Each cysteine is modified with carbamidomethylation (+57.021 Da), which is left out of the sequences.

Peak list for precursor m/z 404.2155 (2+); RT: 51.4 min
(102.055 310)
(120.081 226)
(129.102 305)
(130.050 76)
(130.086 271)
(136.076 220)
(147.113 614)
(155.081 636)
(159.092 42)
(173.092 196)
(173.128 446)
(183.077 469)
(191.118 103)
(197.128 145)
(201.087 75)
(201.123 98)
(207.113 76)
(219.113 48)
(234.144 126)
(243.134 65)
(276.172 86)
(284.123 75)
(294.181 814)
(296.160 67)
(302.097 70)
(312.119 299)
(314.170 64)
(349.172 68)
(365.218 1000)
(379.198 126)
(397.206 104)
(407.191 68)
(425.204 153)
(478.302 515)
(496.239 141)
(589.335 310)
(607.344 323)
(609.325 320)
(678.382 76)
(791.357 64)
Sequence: EAELAFK
Posterior probability: 99%
Modified residues: none | Error: -1.2 ppm | Backbone bonds with an ion: 6 of 6
Fragment assignments: 147.113: y1 | 294.181: y2 | 365.218: y3 | 478.302: y4 | 607.344: y5 | 678.382: y6 | 201.087: b2 | 129.102: y1-H2O | 130.086: y1-NH3 | 276.172: y2-H2O | 589.335: y5-H2O | 183.077: b2-H2O | 312.119: b3-H2O | 425.204: b4-H2O | 496.239: b5-H2O | 102.055: a1 | 173.092: a2 | 191.118: AF-CO internal | 219.113: AF internal | 243.134: EL internal | 296.160: AEL-H2O internal | 314.170: AEL internal | 120.081: immonium F

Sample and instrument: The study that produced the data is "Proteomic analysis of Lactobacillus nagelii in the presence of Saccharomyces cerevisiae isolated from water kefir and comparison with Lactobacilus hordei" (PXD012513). enzyme=trypsin. Instrument: Q Exactive HF, HCD.